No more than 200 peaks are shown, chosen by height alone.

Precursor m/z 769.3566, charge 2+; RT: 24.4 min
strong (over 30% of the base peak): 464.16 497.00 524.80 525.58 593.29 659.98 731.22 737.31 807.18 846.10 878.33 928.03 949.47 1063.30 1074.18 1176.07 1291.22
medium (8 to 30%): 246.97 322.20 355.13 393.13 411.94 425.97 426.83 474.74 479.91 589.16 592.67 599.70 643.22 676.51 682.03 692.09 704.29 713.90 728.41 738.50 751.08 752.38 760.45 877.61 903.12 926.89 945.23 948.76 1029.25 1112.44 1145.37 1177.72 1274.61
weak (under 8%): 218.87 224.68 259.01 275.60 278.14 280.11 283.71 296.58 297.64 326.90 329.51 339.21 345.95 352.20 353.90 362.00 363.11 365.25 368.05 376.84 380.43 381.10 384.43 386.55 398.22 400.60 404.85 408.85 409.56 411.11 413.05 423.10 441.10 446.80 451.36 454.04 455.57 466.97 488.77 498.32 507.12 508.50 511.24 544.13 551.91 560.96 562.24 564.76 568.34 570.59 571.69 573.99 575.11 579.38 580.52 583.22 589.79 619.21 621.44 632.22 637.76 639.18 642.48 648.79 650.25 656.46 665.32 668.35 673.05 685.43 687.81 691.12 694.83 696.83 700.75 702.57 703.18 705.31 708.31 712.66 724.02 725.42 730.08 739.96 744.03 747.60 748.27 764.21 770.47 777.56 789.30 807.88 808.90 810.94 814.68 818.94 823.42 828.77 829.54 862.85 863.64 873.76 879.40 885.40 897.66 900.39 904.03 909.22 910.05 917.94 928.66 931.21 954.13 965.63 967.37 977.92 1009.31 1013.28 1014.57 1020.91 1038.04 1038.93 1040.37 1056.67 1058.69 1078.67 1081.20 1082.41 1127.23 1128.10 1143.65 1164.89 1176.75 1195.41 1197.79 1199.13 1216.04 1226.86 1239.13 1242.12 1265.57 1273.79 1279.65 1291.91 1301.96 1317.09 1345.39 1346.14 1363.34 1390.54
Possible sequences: {"M[+15.9949]VDLNAADVEAAM[+15.9949]R": "99%"}
Elemental formula: C61H104N18O24S2
Monoisotopic mass: 1536.6912 Da
Matched intensity: 44%
Cleavages seen: 13 of 13
Protein's organism: Trichococcus patagoniensis
Order taken from the database: none
Matched peaks: 246.97 b2, 322.20 y2, 362.00 b3, 393.13 y3, 464.16 y4, 589.16 b5, 593.29 y5, 632.22 a6, 643.22 b6-NH3, 659.98 b6, 692.09 y6, 731.22 b7, 760.45 precursor-H2O++, 807.18 y7, 846.10 b8, 878.33 y8, 879.40 y8 isotope, 931.21 y9-H2O, 945.23 b9, 949.47 y9, 1063.30 y10, 1074.18 b10, 1145.37 b11, 1291.22 y12, 1345.39 b13-H2O, 1363.34 b13, 1390.54 y13

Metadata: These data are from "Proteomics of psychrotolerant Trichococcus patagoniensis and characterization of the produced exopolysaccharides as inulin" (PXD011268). Derived from Trichococcus patagoniensis. Experimental condition: strain: DSM 18806T; material: cells; treatment: growth at 0 °C; extract: French press lysate, in-gel tryptic digest; fraction: gel slice d. Enzyme: trypsin. For these measurements the instrument was LTQ Orbitrap and fragmentation was done by CID. The fragment scans are low resolution (about ±0.5 m/z).